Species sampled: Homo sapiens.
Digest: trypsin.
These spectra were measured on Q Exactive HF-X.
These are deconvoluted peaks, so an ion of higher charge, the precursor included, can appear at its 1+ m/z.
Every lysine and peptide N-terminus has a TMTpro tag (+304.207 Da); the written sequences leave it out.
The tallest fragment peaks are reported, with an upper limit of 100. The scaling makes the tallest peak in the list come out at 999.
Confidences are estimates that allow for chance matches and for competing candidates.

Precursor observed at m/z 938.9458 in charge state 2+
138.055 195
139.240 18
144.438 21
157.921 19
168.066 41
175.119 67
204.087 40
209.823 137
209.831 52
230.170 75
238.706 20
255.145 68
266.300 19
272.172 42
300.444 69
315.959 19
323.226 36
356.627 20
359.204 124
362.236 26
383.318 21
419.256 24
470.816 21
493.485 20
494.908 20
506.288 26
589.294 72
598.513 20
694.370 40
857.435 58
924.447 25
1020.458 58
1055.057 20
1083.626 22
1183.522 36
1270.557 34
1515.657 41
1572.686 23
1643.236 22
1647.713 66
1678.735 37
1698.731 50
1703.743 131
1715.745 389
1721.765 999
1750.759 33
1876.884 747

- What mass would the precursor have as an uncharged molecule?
  The calculation (m/z − 1.00728) × 2 returns 1875.877 Da.

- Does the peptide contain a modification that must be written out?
  No.

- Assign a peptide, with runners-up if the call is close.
  GGSTSYGTGSETESPR (99%)

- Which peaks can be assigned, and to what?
  y1+ 175.119, y2-NH3+ 255.145, y2+ 272.172, y3+ 359.204, b1+ 362.236, b2+ 419.256, b3+ 506.288, y5+ 589.294, b5+ 694.370, b6+ 857.435, y10+ 1020.458, y11+ 1183.522, y12+ 1270.557, y15+ 1515.657, precursor+ 1876.884

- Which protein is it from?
  Fibrinogen alpha chain (FGA, P02671), residues 272 to 287.

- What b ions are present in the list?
  b1, b2, b3, b5 and b6.

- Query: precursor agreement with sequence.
  The theoretical m/z is 938.9458, which gives an error of 0.0 ppm.

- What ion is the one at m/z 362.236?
  That peak, m/z 362.236, is b1+: the first residue (G), charge 1+.